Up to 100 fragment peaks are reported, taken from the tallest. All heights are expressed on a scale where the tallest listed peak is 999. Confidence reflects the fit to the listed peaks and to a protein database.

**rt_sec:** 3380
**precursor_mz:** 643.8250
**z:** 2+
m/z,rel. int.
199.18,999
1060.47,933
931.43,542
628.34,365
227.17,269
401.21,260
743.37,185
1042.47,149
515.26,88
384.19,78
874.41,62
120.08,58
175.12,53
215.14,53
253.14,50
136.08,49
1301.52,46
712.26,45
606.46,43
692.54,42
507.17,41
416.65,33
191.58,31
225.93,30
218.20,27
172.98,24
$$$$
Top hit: LIEGMDLNPER
Confidence in the match: 0.99
Molecular formula: C54H91N15O19S | Matched intensity: 87% | Bond coverage: 8 of 10 | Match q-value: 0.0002 | Protein match: Uncharacterized protein (THSYN_11775, A0A2K8U7P7) | Measured neutral mass: 1285.635 Da | Stretches of unproven order: P9-E10
Ions assigned: [(175.12, "y1"), (199.18, "a2"), (227.17, "b2"), (384.19, "y3-NH3"), (401.21, "y3"), (515.26, "y4"), (628.34, "y5"), (743.37, "y6"), (874.41, "y7"), (931.43, "y8"), (1042.47, "y9-H2O"), (1060.47, "y9")]

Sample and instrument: Species: Candidatus Thiodictyon syntrophicum str. Cad16. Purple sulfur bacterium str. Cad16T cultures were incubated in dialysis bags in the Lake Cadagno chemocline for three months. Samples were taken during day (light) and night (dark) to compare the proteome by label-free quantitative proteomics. Conditions of this sample: strain: Cad16T; genome: GCA_002813775.1; material: cells from in situ dialysis bag culture; medium: autotrophic Pfennig's medium II; setting: Lake Cadagno chemocline, in situ. Digest: trypsin. Instrument: Q Exactive; fragmentation: HCD.